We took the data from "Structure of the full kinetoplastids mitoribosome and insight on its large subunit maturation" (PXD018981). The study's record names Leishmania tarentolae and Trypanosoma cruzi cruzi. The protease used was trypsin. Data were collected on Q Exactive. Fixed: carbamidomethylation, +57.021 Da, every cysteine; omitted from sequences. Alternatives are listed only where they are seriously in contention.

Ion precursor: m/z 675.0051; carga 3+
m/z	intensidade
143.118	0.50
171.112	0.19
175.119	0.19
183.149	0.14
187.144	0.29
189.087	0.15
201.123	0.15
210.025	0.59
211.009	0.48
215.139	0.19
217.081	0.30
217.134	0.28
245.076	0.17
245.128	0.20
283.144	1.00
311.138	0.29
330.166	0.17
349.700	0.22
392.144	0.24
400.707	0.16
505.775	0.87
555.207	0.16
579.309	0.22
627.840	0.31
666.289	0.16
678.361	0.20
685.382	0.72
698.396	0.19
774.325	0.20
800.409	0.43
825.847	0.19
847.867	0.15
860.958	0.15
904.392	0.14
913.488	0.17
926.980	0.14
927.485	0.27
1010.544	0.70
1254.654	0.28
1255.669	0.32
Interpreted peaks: 175.12 y1 +R | 685.38 y6 | 800.41 y7 +N(deam) | 400.71 y7++ | 913.49 y8 +L | 1010.54 y9 +P | 505.78 y9++ | 579.31 y10++ +F | 1254.65 y11 +P | 627.84 y11++ | 678.36 y12++ +T | 311.14 b2 +YF | 555.21 b4 +ED | 283.14 a2 | 187.14 int. IT-CO | 215.14 int. IT | 217.08 int. ED-CO | 217.13 int. PF-CO | 245.08 int. ED | 245.13 int. PF | 330.17 int. DIT | 392.14 int. FED
Assignment: YFEDITPFPLN(deam)GPKMPR [confident]
Precursor mass error: +0.7 ppm | Intensity explained: 64%